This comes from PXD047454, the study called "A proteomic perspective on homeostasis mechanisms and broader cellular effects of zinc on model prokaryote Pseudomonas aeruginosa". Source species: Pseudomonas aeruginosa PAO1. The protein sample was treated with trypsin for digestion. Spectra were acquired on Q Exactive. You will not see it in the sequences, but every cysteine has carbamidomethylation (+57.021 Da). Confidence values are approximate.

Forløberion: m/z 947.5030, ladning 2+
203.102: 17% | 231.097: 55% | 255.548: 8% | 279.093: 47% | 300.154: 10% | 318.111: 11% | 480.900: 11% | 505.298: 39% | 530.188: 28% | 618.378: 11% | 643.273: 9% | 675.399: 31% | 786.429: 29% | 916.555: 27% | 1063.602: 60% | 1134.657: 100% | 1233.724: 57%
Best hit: TEMDALVAFLQGLGTSIK, probable, 90%
PTMs: none | Precursor error: -0.2 ppm | Bonds covered: 8 of 17 | Source protein: Cytochrome c oxidase, cbb3-type, CcoO subunit (ccoO1, Q9I3G4) | Location: 183-200 | Species: Pseudomonas aeruginosa | Residues whose order the peaks leave open: T1-E2, M3-L6, L10-Q11, G14-K18
Peak annotations:
* 1134.657 = y11
* 1063.602 = y10
* 1233.724 = y12
* 231.097 = b2
* 505.298 = y5
* 675.399 = y7
* 786.429 = y8-NH3
* 530.188 = b5-H2O
* 916.555 = y9
* 203.102 = a2
* 318.111 = int. MDA
* 618.378 = y6
* 300.154 = int. DAL
* 643.273 = b6-H2O